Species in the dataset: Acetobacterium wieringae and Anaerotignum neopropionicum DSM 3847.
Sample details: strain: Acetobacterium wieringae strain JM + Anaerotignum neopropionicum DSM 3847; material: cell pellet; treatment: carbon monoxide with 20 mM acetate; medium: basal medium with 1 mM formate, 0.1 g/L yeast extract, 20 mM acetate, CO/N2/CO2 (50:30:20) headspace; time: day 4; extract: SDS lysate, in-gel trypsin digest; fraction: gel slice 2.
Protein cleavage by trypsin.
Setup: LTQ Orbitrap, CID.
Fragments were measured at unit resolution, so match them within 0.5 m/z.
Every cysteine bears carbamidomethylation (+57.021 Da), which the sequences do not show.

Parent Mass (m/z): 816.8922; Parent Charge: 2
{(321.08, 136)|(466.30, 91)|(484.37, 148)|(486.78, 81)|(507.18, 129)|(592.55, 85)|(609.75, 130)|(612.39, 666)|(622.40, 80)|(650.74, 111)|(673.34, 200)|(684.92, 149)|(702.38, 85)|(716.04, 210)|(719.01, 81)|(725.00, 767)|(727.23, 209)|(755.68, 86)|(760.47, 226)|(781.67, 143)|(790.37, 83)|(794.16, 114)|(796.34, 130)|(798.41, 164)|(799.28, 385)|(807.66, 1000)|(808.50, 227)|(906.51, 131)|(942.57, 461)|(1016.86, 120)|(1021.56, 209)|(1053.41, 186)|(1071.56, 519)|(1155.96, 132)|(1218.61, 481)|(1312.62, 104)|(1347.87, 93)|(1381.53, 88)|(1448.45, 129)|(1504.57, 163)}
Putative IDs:
#1 IATEFEKSDGAYSSK: near certain, 99%
PTMs: none | Calculated monoisotopic mass: 1631.7679 Da | Bond coverage: 9 of 14
Matched peaks: 321.08: y3; 484.37: y4; 612.39: y6; 727.23: y7; 942.57: y9; 1071.56: y10; 1218.61: y11; 609.75: y11²⁺; 725.00: y13²⁺; 760.47: y14²⁺; 906.51: b8; 1021.56: b9; 1312.62: b12; 466.30: y4-H2O; 796.34: y8-H2O; 716.04: y13-H2O²⁺; 673.34: b6-H2O; 807.66: parent-H2O²⁺